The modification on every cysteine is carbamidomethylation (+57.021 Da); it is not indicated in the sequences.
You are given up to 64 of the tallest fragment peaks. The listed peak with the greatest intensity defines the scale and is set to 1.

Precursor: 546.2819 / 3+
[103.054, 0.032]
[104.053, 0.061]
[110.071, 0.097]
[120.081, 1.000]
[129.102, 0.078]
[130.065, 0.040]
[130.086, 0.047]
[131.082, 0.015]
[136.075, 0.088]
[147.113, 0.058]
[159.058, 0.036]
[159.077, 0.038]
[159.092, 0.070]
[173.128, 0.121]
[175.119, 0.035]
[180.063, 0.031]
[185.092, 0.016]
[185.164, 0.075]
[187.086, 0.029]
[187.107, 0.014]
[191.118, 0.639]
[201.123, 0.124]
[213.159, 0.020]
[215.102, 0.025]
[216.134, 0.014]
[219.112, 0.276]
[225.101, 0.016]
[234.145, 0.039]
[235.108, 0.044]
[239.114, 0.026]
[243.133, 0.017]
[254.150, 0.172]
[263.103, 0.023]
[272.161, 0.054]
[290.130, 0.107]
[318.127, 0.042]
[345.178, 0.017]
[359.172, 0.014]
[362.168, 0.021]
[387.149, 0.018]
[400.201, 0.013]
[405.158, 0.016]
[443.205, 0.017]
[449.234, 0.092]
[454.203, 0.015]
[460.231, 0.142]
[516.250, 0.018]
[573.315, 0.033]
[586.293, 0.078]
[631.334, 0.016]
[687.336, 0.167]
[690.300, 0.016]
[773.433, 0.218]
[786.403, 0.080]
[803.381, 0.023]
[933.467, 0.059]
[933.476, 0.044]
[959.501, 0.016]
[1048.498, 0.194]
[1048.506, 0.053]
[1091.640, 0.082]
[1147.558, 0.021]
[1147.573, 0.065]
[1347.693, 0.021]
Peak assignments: 120.081 -> Imm-F, 191.118 -> a2, 219.112 -> b2, 254.150 -> internal-ASL-H2O, 687.336 -> y6, 201.123 -> internal-SL, 173.128 -> internal-SL-CO, 110.071 -> Imm-H, 449.234 -> y4, 786.403 -> y7, 586.293 -> y5, 129.102 -> y1-H2O, 185.164 -> internal-LV-CO, 1147.573 -> y10, 147.113 -> y1, 272.161 -> internal-ASL, 1048.506 -> y9, 130.086 -> y1-NH3, 235.108 -> internal-DF-CO, 933.476 -> y8, 234.145 -> y2, 159.077 -> internal-AS, 239.114 -> internal-TH, 215.102 -> internal-VD, 263.103 -> internal-DF, 362.168 -> internal-VDF, 1347.693 -> y12, 213.159 -> internal-LV, 516.250 -> y9-NH3++, 345.178 -> y3-NH3, 131.082 -> internal-AS-CO, 454.203 -> internal-THSQ, 359.172 -> b4-H2O, 187.107 -> internal-VD-CO, 216.134 -> y2-H2O
Possible peptides:
1. AFASLVDFVTHSQSK | secure
Calculated monoisotopic mass: 1635.8257 Da; Precursor mass error: -1.1 ppm; Intensity explained: 71%; Measured neutral mass: 1635.824 Da

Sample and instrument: Proteolytic enzyme: trypsin. Acquisition was done on Q Exactive. Charge deconvolution was applied to those fragments whose charge was readable.